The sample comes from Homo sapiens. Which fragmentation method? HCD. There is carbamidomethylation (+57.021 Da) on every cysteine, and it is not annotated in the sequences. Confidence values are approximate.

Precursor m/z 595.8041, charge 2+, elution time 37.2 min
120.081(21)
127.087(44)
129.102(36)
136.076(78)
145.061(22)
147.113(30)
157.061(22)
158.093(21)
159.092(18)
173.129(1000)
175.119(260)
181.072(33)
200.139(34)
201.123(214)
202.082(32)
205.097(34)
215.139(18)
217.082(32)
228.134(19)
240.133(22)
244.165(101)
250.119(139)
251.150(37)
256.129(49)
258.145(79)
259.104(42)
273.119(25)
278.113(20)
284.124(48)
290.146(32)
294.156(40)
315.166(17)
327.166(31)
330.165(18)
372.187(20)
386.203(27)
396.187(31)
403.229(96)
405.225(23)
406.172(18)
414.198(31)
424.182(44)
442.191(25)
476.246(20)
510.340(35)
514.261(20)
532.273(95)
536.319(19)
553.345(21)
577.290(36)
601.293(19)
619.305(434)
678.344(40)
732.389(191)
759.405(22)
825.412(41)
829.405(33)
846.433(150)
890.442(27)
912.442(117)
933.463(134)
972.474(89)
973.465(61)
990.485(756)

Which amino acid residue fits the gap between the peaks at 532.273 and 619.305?
It works out to 87.032, which fits serine (S) (residue mass 87.032).

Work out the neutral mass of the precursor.
Subtract 1.00728 from the m/z and multiply the result by 2: 1189.594 Da.

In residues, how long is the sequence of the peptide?
11 residues long.

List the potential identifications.
SLGSNLSELDR, 0.99

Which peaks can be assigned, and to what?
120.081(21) [none]
127.087(44) [none]
129.102(36) [none]
136.076(78) [none]
145.061(22) [GS internal]
147.113(30) [none]
157.061(22) [none]
158.093(21) [y(1)-NH3]
159.092(18) [none]
173.129(1000) [a(2)]
175.119(260) [y(1)]
181.072(33) [none]
200.139(34) [NL-CO internal]
201.123(214) [b(2)]
202.082(32) [SN internal]
205.097(34) [none]
215.139(18) [none]
217.082(32) [SE internal]
228.134(19) [NL internal]
240.133(22) [b(3)-H2O]
244.165(101) [none]
250.119(139) [none]
251.150(37) [none]
256.129(49) [none]
258.145(79) [b(3)]
259.104(42) [GSN internal]
273.119(25) [y(2)-NH3]
278.113(20) [none]
284.124(48) [none]
290.146(32) [y(2)]
294.156(40) [none]
315.166(17) [SNL internal]
327.166(31) [b(4)-H2O]
330.165(18) [LSE internal]
372.187(20) [LGSN internal]
386.203(27) [y(3)-NH3]
396.187(31) [none]
403.229(96) [y(3)]
405.225(23) [none]
406.172(18) [none]
414.198(31) [none]
424.182(44) [none]
442.191(25) [b(5)-NH3]
476.246(20) [none]
510.340(35) [none]
514.261(20) [y(4)-H2O]
532.273(95) [y(4)]
536.319(19) [none]
553.345(21) [none]
577.290(36) [none]
601.293(19) [y(5)-H2O]
619.305(434) [y(5)]
678.344(40) [none]
732.389(191) [y(6)]
759.405(22) [none]
825.412(41) [none]
829.405(33) [y(7)-NH3]
846.433(150) [y(7)]
890.442(27) [none]
912.442(117) [none]
933.463(134) [y(8)]
972.474(89) [y(9)-H2O]
973.465(61) [y(9)-NH3]
990.485(756) [y(9)]

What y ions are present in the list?
y1, y2, y3, y4, y5, y6, y7, y8 and y9.

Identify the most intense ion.
Peak at m/z 173.129, assigned a(2): the first 2 residues (SL), charge 1+, minus CO.

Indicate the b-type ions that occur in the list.
b2 and b3.